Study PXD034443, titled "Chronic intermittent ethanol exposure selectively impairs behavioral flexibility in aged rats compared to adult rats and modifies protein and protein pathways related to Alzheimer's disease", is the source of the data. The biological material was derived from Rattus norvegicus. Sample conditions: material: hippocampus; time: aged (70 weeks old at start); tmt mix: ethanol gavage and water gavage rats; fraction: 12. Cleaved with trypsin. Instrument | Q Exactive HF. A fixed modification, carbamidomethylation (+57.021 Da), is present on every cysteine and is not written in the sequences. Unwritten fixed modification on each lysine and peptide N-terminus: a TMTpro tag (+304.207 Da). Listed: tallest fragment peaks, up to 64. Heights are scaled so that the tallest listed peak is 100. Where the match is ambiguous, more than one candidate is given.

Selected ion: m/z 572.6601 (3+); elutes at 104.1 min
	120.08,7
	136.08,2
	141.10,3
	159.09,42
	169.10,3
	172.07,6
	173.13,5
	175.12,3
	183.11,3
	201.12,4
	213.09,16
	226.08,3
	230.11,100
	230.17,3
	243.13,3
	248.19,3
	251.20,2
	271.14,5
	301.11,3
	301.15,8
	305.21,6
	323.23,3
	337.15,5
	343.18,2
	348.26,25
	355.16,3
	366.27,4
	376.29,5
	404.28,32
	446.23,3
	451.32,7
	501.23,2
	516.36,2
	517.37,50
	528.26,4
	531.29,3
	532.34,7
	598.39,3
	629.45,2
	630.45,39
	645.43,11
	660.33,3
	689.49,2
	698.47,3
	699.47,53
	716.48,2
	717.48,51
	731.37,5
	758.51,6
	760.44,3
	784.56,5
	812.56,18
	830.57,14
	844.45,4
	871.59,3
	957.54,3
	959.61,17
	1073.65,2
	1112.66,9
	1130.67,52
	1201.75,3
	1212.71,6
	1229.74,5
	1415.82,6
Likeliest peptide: VLLSLENGVWAPN - 99%
Modified residues: only the fixed ones; Formula: C73[13C]7H127N17[15N]2O22; Calculated mass: 1714.9579 Da; Error: +0.4 ppm; Matched intensity: 80%; Protein: Fatty acid synthase (Fasn, P12785); Protein's organism: Rattus norvegicus; Residues whose order the peaks leave open: P12-N13
What each peak is: 141.10 internal AP-CO | 159.09 W immonium | 169.10 internal AP | 172.07 internal NG | 173.13 internal LS-CO | 183.11 internal LS-H2O | 201.12 internal LS | 213.09 y2-NH3 | 230.11 y2 | 243.13 internal LE | 271.14 internal NGV | 301.11 internal ENG | 301.15 y3 | 305.21 whole tag | 343.18 internal GVW | 376.29 a1 | 404.28 b1 | 517.37 b2 | 630.45 b3 | 689.49 a4 | 699.47 b4-H2O | 717.48 b4 | 812.56 b5-H2O | 830.57 b5 | 959.61 b6 | 1073.65 b7 | 1112.66 b8-H2O | 1130.67 b8 | 1201.75 a9 | 1212.71 b9-NH3 | 1229.74 b9 | 1415.82 b10